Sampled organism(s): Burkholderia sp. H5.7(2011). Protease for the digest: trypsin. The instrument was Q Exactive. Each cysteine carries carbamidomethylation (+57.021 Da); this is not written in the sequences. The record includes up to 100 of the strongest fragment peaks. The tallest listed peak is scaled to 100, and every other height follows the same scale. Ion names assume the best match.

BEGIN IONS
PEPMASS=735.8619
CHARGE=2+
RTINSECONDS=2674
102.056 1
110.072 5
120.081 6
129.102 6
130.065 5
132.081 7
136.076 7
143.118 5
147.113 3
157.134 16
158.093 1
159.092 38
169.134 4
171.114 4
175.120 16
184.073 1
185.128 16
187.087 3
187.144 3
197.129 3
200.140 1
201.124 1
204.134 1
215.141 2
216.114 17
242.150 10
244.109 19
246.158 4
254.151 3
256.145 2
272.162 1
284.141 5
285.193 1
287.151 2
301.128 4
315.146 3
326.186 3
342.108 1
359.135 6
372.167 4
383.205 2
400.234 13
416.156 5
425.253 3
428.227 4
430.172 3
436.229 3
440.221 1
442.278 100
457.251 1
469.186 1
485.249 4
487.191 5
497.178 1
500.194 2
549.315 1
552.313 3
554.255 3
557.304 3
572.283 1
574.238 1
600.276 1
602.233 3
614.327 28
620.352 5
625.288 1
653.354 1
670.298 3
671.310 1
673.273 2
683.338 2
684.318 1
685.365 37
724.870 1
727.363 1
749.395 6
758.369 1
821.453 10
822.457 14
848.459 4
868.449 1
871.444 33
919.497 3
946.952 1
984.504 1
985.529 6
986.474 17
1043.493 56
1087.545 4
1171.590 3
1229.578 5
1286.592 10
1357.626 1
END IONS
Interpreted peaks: VA-CO internal (143.12); a2 (157.13); y1-NH3 (158.09); imm(W) (159.09); PV-CO internal (169.13); VA internal (171.11); y1 (175.12); b2 (185.13); PV internal (197.13); GW-CO internal (216.11); b3 (242.15); GW internal (244.11); y2 (246.16); GWG internal (301.13); AGW internal (315.15); WGD internal (359.14); AGWG internal (372.17); a4 (400.23); GWGD internal (416.16); y4-NH3 (425.25); b4 (428.23); GDWA internal (430.17); y8 2+ (436.23); y4 (442.28); b5 (485.25); y5 (557.30); a6 (572.28); b6 (600.28); y6 (614.33); y7 (685.37); y8 (871.44); y9 (986.47); y10 (1043.49); y11 (1229.58); y12 (1286.59); y13 (1357.63)
Peptide: LAGWGDWAGDPVAR
ID confidence: confident
Elemental formula: C67H95N19O19
Calculated monoisotopic mass: 1469.7052 Da
Precursor mass error: +2.8 ppm
Explained intensity: 75%
Bond coverage: 12 of 13
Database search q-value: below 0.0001
Observed mass: 1469.709 Da
Stretches of unproven order: P11-V12